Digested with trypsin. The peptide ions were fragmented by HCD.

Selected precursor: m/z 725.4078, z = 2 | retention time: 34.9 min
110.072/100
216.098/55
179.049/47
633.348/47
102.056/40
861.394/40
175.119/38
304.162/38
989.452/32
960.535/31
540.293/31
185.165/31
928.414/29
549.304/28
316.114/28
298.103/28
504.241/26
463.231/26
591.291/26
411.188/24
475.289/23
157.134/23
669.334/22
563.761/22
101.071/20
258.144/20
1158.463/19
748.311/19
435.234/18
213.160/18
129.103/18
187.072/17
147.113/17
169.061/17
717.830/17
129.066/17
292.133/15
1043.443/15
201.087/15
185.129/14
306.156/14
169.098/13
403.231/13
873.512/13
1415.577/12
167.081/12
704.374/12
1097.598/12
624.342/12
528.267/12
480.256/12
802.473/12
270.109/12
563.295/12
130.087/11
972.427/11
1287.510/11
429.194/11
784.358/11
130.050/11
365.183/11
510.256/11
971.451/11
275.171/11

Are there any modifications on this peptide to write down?
None to report.

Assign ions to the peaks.
147.113: y1, 275.171: y2, 475.289: y4, 802.473: y7, 873.512: y8, 960.535: y9, 1097.598: y10, 549.304: y10²⁺, 633.348: y12²⁺, 185.129: b2, 129.103: y1-H2O, 130.087: y1-NH3, 258.144: y2-NH3, 540.293: y10-H2O²⁺, 624.342: y12-H2O²⁺, 157.134: a2, 306.156: int. PAH, 563.295: int. PAHSAV, 101.071: immonium Q, 110.072: immonium H

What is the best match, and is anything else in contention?
ALPAHSAVLDSLQK [high]

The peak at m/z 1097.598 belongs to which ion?
The peak at m/z 1097.598 belongs to y10, i.e. the last 10 residues (HSAVLDSLQK), charge 1+.

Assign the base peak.
For m/z 110.072, the assignment is immonium H: the immonium ion of histidine.

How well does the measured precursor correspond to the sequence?
The m/z should be 725.4066 in theory, so the error is +1.6 ppm.

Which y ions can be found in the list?
y1, y2, y4, y7, y8, y9, y10 and y12.